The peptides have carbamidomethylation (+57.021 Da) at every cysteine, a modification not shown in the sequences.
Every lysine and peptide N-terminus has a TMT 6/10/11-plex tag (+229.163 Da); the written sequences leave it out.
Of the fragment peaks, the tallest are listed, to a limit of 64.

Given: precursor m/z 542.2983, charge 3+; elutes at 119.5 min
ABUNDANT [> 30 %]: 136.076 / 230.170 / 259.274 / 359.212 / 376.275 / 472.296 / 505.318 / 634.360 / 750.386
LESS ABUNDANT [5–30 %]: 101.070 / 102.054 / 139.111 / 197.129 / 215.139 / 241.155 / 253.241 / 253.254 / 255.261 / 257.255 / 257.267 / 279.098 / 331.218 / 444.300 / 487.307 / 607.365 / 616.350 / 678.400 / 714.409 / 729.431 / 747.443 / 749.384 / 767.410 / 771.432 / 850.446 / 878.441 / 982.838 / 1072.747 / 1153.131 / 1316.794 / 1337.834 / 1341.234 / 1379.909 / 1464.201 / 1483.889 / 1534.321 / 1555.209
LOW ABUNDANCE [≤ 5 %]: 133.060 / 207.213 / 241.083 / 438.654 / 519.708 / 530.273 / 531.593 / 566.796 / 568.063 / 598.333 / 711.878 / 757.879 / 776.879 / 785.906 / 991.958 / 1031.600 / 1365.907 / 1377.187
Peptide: ELYDQLEEK
Assignment confidence: 99%
Mods: only the fixed ones | Cleavages seen: 7 of 8 | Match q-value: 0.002 | Protein: Uncharacterized protein (MGAL_10B050894, A0A8B6H2S7) | Position in protein: 323-331
Fragment ions:
750.39: b4
472.30: b2
634.36: y3
505.32: y2
359.21: b1
136.08: Imm-Y
376.28: y1
230.17: intact tag
616.35: y3-H2O
878.44: b5
331.22: a1
444.30: a2
850.45: a5
487.31: y2-H2O
102.05: Imm-E
747.44: y4
607.37: a3
101.07: Imm-Q
279.10: internal YD
729.43: y4-H2O

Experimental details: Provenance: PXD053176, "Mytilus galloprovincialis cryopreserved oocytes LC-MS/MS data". Species: Mytilus galloprovincialis. Sample conditions: material: oocytes; multiplexed conditions: seawater control, DMSO 1.5 M, ethylene glycol 1.5 M, each cryoprotectant with flash freezing or monitored slow freezing; fraction: 1. For digestion, trypsin was used. The peptides were measured on LTQ Orbitrap Elite.